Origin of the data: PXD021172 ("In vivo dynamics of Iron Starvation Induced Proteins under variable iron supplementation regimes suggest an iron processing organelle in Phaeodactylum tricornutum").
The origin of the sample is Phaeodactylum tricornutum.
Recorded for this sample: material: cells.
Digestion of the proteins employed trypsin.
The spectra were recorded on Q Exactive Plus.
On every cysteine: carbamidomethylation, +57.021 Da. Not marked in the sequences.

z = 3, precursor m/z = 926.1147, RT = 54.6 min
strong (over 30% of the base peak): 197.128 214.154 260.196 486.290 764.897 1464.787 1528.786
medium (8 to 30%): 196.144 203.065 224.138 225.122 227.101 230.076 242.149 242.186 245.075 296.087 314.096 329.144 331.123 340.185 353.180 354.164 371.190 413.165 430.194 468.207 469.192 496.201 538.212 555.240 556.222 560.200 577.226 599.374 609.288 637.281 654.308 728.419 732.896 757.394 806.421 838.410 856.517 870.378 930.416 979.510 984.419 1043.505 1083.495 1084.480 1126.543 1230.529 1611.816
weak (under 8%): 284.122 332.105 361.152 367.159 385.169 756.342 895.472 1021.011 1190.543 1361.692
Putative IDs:
#1 QLEDSVTDNVM[+15.9949]PAEDM[+15.9949]IKEIPELK, very likely, 90%
Modifications: oxidation on M11 and oxidation on M16
Matched intensity: 74%
Protein: transketolase (Tkl, B7FUU0)
Species: Phaeodactylum tricornutum
Observed mass: 2775.322 Da
Residues the ladder does not order: Q1-L2, D4-V10, P12-I17, P21-E22, L23-K24
Marked peaks: int DS at 203.065; a2+ at 214.154; b2-H2O+ at 224.138; b2-NH3+ at 225.122; int PE at 227.101; int DN at 230.076; b2+ at 242.149; y2-H2O+ at 242.186; int ED at 245.075; y2+ at 260.196; int EDS-H2O at 314.096; int DNV at 329.144; int TDN at 331.123; int EDS at 332.105; int EIP at 340.185; b3-H2O+ at 353.180; b3-NH3+ at 354.164; int NVM[+15.9949] at 361.152; b3+ at 371.190; int PAED at 413.165; int VTDN at 430.194; b4-H2O+ at 468.207; b4-NH3+ at 469.192; y4+ at 486.290; b5-H2O+ at 555.240; b5-NH3+ at 556.222; int PAEDM[+15.9949] at 560.200; y5+ at 599.374; b6-H2O+ at 654.308; y6+ at 728.419; y13-CH4SO++ at 732.896; b7-NH3+ at 756.342; y13++ at 764.897; y14++ at 838.410; y7+ at 856.517; b8-H2O+ at 870.378; b9-H2O+ at 984.419; b10-H2O+ at 1083.495; b10-NH3+ at 1084.480; b11-H2O+ at 1230.529; y13-CH4SO+ at 1464.787; y13+ at 1528.786; y14-CH4SO+ at 1611.816